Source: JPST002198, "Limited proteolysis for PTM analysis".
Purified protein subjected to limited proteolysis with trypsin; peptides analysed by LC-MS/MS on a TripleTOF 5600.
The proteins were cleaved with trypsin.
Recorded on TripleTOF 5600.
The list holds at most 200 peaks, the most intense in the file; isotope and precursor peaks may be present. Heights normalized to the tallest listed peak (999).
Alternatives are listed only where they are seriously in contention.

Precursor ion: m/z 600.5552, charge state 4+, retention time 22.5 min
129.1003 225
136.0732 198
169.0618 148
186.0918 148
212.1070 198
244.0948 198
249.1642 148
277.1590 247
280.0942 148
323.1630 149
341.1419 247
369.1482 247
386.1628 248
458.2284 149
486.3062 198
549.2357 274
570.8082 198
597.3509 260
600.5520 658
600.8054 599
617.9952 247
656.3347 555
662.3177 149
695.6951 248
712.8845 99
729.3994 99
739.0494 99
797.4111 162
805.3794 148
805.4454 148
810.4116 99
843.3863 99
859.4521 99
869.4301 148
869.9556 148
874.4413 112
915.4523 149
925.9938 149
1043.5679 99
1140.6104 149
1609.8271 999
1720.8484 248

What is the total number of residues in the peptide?
The peptide has 22 residues.

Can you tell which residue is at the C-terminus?
Lysine, written K.

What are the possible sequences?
{"ANEAYLQGQLGNPKGEDQPNKK": 0.99}

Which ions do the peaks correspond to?
1609.8271 is y15; 656.3347 is y12++; 549.2357 is b5; 386.1628 is b4; 695.6951 is y19+++; 1720.8484 is y16-NH3; 369.1482 is b4-NH3; 136.0732 is imm Y; 244.0948 is int. NE; 486.3062 is y4; 570.8082 is y10++; 458.2284 is y8++; 662.3177 is b6; 915.4523 is y8; 925.9938 is y17++; 1140.6104 is y10; 169.0618 is b2-NH3; 186.0918 is b2; 712.8845 is y13++; 729.3994 is y6; 1043.5679 is y9

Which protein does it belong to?
Fructose-bisphosphate aldolase class 2 (fbaA, P0AB72, Escherichia coli), residues 306 to 327.

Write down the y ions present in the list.
y4, y6, y8, y9, y10, y12, y13, y15, y17 and y19.

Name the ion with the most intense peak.
At m/z 1609.8271 the ion is y15, which denotes the last 15 residues (GQLGNPKGEDQPNKK), charge 1+.

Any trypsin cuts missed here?
Cleavage was missed after K14 and K21, for a total of 2.